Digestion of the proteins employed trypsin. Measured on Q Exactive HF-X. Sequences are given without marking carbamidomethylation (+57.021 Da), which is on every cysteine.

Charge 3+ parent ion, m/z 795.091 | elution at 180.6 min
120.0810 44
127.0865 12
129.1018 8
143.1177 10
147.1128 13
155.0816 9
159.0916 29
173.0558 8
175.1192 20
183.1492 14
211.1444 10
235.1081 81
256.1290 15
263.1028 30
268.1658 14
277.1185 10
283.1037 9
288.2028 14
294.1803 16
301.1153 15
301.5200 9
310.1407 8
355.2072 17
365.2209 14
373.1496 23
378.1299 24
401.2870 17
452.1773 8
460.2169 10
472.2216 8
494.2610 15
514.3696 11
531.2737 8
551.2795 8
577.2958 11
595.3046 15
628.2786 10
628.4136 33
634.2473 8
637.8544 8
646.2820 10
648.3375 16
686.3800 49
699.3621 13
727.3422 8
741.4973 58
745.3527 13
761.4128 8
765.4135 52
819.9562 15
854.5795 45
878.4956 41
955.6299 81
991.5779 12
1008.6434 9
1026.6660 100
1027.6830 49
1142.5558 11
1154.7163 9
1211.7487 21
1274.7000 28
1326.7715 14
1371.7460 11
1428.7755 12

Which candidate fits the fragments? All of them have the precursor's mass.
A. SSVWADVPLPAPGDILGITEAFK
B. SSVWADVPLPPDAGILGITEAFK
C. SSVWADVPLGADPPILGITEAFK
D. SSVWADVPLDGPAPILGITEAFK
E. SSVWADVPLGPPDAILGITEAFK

Final answer: E, SSVWADVPLGPPDAILGITEAFK. b and y ions matched in the spectrum: 13 for A, 13 for B, 15 for C, 13 for D and 17 for E.

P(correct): 99%
Peak assignments:
F immonium 120.08
y1-H2O 129.10
y1 147.11
W immonium 159.09
b3-H2O 256.13
internal PLG 268.17
y2 294.18
internal PPD 310.14
y3 365.22
internal WAD 373.15
b4 460.22
internal VWAD 472.22
y4 494.26
y5-H2O 577.30
y5 595.30
b6-H2O 628.28
y12^2+ 637.85
b6 646.28
y13^2+ 686.38
b7-H2O 727.34
b7 745.35
y7 765.41
y16^2+ 819.96
y8 878.50
y9 991.58
y12 1274.70
y13 1371.75
y14 1428.78